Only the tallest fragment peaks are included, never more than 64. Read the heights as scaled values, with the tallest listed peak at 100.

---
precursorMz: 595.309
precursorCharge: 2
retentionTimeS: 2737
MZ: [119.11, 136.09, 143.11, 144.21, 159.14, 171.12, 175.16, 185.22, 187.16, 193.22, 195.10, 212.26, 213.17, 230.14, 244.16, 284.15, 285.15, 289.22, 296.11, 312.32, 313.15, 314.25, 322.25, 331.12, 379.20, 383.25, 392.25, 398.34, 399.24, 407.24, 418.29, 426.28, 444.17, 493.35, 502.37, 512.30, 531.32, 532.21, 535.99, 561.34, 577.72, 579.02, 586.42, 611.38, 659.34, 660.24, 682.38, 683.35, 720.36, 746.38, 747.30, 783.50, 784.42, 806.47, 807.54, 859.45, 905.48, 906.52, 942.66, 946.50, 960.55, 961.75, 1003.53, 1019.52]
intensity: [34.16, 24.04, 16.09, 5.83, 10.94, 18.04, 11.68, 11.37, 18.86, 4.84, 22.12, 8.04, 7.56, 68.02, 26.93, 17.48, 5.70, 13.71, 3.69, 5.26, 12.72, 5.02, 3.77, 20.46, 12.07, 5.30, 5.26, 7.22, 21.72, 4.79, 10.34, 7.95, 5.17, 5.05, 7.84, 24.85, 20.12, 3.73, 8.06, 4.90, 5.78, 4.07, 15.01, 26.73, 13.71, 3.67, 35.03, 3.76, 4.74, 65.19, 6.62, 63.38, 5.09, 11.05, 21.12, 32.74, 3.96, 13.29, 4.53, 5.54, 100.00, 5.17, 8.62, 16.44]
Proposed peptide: TQTLSQLENR (confidence 0.90)
Intensity explained: 43% | Bond coverage: 6 of 9 | Stretches of unproven order: T1-Q2, S5-L7
Ion assignments:
| m/z | ion |
|---|---|
| 175.16 | y1+ |
| 289.22 | y2+ |
| 418.29 | y3+ |
| 746.38 | y6+ |
| 859.45 | y7+ |
| 960.55 | y8+ |
| 230.14 | b2+ |
| 331.12 | b3+ |
| 444.17 | b4+ |
| 942.66 | y8-H2O+ |
| 535.99 | y9-H2O++ |
| 212.26 | b2-H2O+ |
| 313.15 | b3-H2O+ |
| 426.28 | b4-H2O+ |
| 531.32 | y4+ or b5+ |
| 659.34 | y5+ or b6+ |
| 586.42 | precursor-H2O++ |
| 747.30 | y6+ iso1 |
| 961.75 | y8+ iso1 |

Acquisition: The enzyme used for digestion was trypsin. Acquisition was done on Orbitrap Fusion Lumos. The fragment scans are low resolution (about ±0.5 m/z).